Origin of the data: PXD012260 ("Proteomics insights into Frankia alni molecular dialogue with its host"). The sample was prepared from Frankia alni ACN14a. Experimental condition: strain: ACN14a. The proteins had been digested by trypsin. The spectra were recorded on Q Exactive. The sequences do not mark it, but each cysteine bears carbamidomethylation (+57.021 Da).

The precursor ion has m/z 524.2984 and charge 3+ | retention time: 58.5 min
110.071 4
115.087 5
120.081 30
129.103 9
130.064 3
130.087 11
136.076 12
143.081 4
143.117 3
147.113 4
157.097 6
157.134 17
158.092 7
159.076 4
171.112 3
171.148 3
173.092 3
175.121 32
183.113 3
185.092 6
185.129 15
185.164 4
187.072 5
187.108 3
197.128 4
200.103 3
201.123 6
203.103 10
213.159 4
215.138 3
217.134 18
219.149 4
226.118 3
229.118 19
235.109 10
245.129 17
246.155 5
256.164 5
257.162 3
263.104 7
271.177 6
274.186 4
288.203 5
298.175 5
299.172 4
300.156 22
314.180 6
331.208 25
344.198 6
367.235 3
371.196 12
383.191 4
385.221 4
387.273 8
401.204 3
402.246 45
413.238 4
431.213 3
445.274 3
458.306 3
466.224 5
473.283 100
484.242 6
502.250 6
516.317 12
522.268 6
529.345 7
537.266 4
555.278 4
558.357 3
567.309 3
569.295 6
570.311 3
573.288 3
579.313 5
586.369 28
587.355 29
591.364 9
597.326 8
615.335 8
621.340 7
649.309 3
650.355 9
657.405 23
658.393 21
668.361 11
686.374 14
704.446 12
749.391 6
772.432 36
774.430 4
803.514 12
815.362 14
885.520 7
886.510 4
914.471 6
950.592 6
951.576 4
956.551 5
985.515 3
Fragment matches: 175.121 (y(1)), 274.186 (y(2)), 331.208 (y(3)), 402.246 (y(4)), 473.283 (y(5)), 586.369 (y(6)), 657.405 (y(7)), 772.432 (y(8)), 885.520 (y(9)), 956.551 (y(10)), 203.103 (b(2)), 431.213 (b(4)), 502.250 (b(5)), 615.335 (b(6)), 686.374 (b(7)), 914.471 (b(9)), 985.515 (b(10)), 158.092 (y(1)-17), 257.162 (y(2)-17), 314.180 (y(3)-17), 385.221 (y(4)-17), 185.092 (b(2)-18), 298.175 (b(3)-18), 484.242 (b(5)-18), 597.326 (b(6)-18), 668.361 (b(7)-18), 115.087 (internal-AA-28), 129.103 (internal-GV-28), 143.081 (internal-AA), 157.097 (internal-GV), 157.134 (internal-AL-28), 159.076 (internal-DA-28), 185.129 (internal-AL), 187.072 (internal-DA), 197.128 (internal-TL-18), 200.103 (internal-AAG), 201.123 (internal-LD-28), 215.138 (internal-TL), 229.118 (internal-LD), 256.164 (internal-ALA), 299.172 (internal-AAGV), 300.156 (internal-LDA), 401.204 (internal-TLDA), 413.238 (internal-LDAL)
Candidate: TTLDALAIDAIAAGVR (prob. 0.99)
Modified residues: none
Bonds covered: 13 of 15
Organism: Frankia alni
Precursor neutral mass: 1569.873 Da
Order not shown by the fragments: L3-D4